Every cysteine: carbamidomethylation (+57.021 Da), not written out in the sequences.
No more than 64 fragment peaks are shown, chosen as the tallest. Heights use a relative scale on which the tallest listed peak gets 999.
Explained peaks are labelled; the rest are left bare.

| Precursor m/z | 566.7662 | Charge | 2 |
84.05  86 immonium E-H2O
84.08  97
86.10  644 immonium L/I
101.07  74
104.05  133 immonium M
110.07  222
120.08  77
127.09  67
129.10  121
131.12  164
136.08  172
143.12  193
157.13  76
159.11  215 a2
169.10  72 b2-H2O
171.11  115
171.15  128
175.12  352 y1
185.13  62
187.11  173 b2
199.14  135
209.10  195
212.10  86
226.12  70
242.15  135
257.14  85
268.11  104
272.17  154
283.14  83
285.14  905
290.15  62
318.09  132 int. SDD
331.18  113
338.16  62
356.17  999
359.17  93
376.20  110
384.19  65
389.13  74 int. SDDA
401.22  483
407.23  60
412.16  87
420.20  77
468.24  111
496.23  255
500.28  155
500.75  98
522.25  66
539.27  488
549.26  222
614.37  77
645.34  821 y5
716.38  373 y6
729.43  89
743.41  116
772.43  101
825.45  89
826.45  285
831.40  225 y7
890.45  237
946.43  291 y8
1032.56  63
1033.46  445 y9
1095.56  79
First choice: VSDDAPLMER
Confidence: firm
Chemical formula: C46H77N13O18S; Calculated mass: 1131.5230 Da; Intensity explained: 33%; Bond coverage: 6 of 9; Source protein: Fe/S biogenesis protein NfuA (nfuA, A0AB37VNR7); Organism: Enterobacter cloacae; Observed mass: 1131.518 Da; Residues the ladder does not order: P6-E9

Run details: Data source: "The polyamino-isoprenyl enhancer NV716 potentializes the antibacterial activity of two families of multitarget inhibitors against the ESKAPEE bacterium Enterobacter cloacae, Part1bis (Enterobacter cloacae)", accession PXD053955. organism=Enterobacter cloacae. Recorded for this sample: strain: ATCC 23355; material: cell lysate; extract: streptavidin enrichment of click-labelled proteins. The sample was digested using trypsin. The instrument used was Q Exactive Plus. Processing: isotope clusters collapsed and converted to charge 1; other peaks left as measured.